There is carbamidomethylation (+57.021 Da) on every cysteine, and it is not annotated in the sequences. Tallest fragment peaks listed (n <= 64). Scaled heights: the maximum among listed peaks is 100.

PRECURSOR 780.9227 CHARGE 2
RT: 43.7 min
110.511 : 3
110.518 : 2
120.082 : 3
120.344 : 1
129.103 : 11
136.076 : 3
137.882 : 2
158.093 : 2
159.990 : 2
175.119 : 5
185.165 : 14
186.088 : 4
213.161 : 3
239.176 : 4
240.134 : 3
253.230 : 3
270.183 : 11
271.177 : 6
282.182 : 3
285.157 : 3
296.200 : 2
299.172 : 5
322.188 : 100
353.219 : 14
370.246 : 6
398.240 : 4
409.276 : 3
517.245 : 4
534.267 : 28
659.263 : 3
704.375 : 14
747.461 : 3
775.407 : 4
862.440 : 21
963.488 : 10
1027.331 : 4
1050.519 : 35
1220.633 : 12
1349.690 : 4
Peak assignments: 175.12 [y1 +R] | 322.19 [y2 +F] | 534.27 [y4 +PD] | 704.38 [y6 +GI] | 775.41 [y7 +A] | 862.44 [y8 +S] | 963.49 [y9 +T] | 1050.52 [y10 +S] | 1220.63 [y12 +GI] | 213.16 [b2 +LV] | 270.18 [b3 +G] | 398.24 [b5 +AG] | 158.09 [y1-17] | 517.25 [y4-17] | 185.17 [a2] | 370.25 [a5] | 186.09 [internal GAG] | 285.16 [internal VGAG] | 299.17 [internal GAGI] | 120.08 [immonium F]
Top hit: LVGAGISTSAGIPDFR
Match probability: 0.99
Other candidates: none in contention
Theoretical neutral mass: 1559.8308 Da; Precursor mass error: +0.1 ppm; Order not fixed by the main ion series: L1-V2, G11-I12, P13-D14

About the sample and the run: The sample analysed here came from Homo sapiens. Fragmentation was done with HCD.